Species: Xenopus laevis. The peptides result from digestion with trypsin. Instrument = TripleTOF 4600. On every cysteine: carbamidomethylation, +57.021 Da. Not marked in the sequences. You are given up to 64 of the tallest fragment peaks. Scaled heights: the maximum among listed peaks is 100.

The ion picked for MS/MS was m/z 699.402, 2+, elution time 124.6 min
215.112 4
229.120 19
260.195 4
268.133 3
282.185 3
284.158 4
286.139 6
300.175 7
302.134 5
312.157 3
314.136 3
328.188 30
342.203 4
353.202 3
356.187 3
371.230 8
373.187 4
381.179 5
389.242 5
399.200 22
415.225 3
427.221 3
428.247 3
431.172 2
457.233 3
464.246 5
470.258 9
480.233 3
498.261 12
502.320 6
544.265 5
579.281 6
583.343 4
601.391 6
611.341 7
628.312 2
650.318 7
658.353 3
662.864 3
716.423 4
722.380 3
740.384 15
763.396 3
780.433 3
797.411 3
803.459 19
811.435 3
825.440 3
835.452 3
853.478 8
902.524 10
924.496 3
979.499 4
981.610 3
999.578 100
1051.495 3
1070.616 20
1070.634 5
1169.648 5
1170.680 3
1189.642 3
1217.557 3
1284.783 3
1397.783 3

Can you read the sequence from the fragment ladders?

The precursor appears at m/z 699.402 with charge 2+; its neutral mass is 1396.789 Da.

Starting from water plus a proton (19.018), the y series reads from the C-terminus:
y2 260.195: +241.177 = possibly K + L/I (order not shown)
y3 389.242: +129.047 = E
y4 502.320: +113.078 = L/I
y5 601.391: +99.071 = V
y6 716.423: +115.032 = D
y7 803.459: +87.036 = S
y8 902.524: +99.065 = V
y9 999.578: +97.054 = P
y10 1070.616: +71.038 = A
Mass difference, last y ion to MH+: 327.18 = a gap, not read here

Series: b; read from: N-terminus; start: a proton (1.007):
b2 229.120: +228.113 = possibly D + L/I, or E + V, or M + P (order not shown)
b3 328.188: +99.068 = V
b(n) 797.411: +469.223 = a gap, not read here

That gives (228.113 Da)VAPVSDVLE(241.177 Da); these steps do not settle the rest. Mass does not tell L from I, so L stands for either.

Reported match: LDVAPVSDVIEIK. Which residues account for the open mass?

228.113: LD, 228.111 by calculation
241.177: IK, 241.179 by calculation
Peptide mass: 1396.781 Da (calculated).

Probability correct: 0.99
Fragment annotation:
y2 +IK	260.195
y3 +E	389.242
y4 +I	502.320
y5 +V	601.391
y6 +D	716.423
y7 +S	803.459
y8 +V	902.524
y9 +P	999.578
y10 +A	1070.616
b2 +LD	229.120
b3 +V	328.188
b8	797.411
y3-18	371.230
DVA internal	286.139
VSD internal	302.134
VIE internal	342.203
DVIE internal	457.233
PVSDV internal	498.261
PVSDVI internal	611.341